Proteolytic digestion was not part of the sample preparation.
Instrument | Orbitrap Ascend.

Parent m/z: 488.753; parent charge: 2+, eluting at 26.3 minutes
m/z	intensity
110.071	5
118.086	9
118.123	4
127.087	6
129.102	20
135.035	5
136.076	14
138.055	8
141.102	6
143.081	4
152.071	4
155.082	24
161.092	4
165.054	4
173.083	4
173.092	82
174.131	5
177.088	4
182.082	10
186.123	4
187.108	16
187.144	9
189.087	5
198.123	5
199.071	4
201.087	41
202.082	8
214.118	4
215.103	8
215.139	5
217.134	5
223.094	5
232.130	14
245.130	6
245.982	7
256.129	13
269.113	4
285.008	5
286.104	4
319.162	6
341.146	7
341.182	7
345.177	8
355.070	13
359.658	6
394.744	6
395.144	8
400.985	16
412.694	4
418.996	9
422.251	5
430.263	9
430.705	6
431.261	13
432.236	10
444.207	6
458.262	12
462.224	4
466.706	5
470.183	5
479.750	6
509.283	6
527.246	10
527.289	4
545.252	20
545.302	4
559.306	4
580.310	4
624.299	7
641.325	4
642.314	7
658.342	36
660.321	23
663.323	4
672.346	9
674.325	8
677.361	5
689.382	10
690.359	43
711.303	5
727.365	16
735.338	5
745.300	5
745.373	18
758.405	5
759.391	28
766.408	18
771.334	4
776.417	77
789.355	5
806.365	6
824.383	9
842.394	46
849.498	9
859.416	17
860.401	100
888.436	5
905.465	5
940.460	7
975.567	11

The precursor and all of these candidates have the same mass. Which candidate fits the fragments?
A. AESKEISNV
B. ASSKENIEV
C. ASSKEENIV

Answer: A, AESKEISNV. b and y ion matches: 11 for A, 3 for B and 3 for C.

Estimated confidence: 0.99
Peak annotations:
- y_1, 118.086
- a_2, 173.092
- b_2, 201.087
- internal-SN, 202.082
- y_2-H2O, 214.118
- y_2-NH3, 215.103
- y_2, 232.130
- y_3, 319.162
- internal-ESK, 345.177
- internal-EISN, 444.207
- internal-SKEI, 458.262
- prec-H2O++, 479.750
- b_5-H2O, 527.246
- b_5, 545.252
- b_6, 658.342
- y_6, 689.382
- b_7-H2O, 727.365
- b_7, 745.373
- y_7-H2O, 758.405
- y_7-NH3, 759.391
- y_7, 776.417
- b_8-NH3, 842.394
- b_8, 859.416
- y_8-NH3, 888.436
- y_8, 905.465